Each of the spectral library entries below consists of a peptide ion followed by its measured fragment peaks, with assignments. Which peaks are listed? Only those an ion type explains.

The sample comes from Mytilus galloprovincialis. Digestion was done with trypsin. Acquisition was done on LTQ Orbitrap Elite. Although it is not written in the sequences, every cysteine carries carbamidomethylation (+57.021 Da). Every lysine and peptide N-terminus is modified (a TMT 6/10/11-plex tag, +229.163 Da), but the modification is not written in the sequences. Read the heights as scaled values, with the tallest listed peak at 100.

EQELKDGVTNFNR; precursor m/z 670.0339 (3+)
x=120.081 y=22 <immonium F>
x=175.119 y=29 <y(1)>
x=230.170 y=55 <whole tag>
x=272.136 y=8 <y(2)-NH3>
x=331.218 y=12 <a(1)>
x=359.212 y=24 <b(1)>
x=487.271 y=15 <b(2)>
x=616.314 y=23 <b(3)>
x=729.398 y=15 <b(4)>
x=750.389 y=7 <y(6)>
x=807.410 y=100 <y(7)>
x=922.435 y=24 <y(8)>
x=1279.690 y=9 <y(9)>
Match confidence: 0.99

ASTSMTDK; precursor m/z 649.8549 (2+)
x=230.170 y=100 <whole tag>
x=273.212 y=13 <a(1)>
x=301.207 y=20 <b(1)>
x=360.244 y=11 <a(2)>
x=376.275 y=44 <y(1)>
x=388.239 y=15 <b(2)>
x=471.279 y=6 <b(3)-H2O>
x=489.286 y=12 <b(3)>
x=491.303 y=10 <y(2)>
x=548.324 y=9 <a(4)>
x=576.319 y=20 <b(4)>
x=592.348 y=10 <y(3)>
x=679.366 y=9 <a(5)>
x=707.357 y=18 <b(5)>
x=723.387 y=9 <y(4)>
x=780.412 y=7 <a(6)>
x=808.405 y=6 <b(6)>
x=810.421 y=22 <y(5)>
x=911.469 y=10 <y(6)>
x=923.435 y=49 <b(7)>
x=998.501 y=43 <y(7)>
Match confidence: 0.99

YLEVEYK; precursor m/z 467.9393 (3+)
x=102.055 y=27 <immonium E>
x=136.076 y=33 <immonium Y>
x=230.170 y=22 <whole tag>
x=365.238 y=17 <a(1)>
x=376.275 y=45 <y(1)>
x=393.234 y=32 <b(1)>
x=506.316 y=27 <b(2)>
x=539.339 y=58 <y(2)>
x=635.359 y=100 <b(3)>
x=668.380 y=26 <y(3)>
x=863.468 y=10 <b(5)>
Match confidence: 0.99

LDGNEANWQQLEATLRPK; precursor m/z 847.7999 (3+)
x=159.092 y=32 <immonium W>
x=230.171 y=100 <whole tag>
x=315.259 y=11 <a(1)>
x=376.277 y=30 <y(1)>
x=458.282 y=25 <b(2)>
x=473.329 y=39 <y(2)>
x=629.347 y=14 <b(4)>
x=758.390 y=30 <b(5)>
x=829.426 y=37 <b(6)>
x=914.601 y=11 <y(6)>
x=943.471 y=64 <b(7)>
x=1043.643 y=27 <y(7)>
x=1129.545 y=15 <b(8)>
x=1156.726 y=36 <y(8)>
x=1284.785 y=41 <y(9)>
x=1395.814 y=18 <y(10)-NH3>
x=1412.846 y=14 <y(10)>
Match confidence: 0.99

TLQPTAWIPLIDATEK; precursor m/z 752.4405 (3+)
x=159.092 y=39 <immonium W>
x=183.150 y=33 <internal IP-CO>
x=211.144 y=17 <internal IP>
x=230.170 y=24 <whole tag>
x=376.275 y=25 <y(1)>
x=572.360 y=57 <b(3)>
x=606.362 y=27 <y(3)>
x=770.457 y=15 <b(5)>
x=792.425 y=23 <y(5)>
x=841.498 y=100 <b(6)>
x=905.508 y=21 <y(6)>
x=1027.567 y=50 <b(7)>
x=1115.645 y=68 <y(8)>
x=1140.660 y=20 <b(8)>
Match confidence: 0.99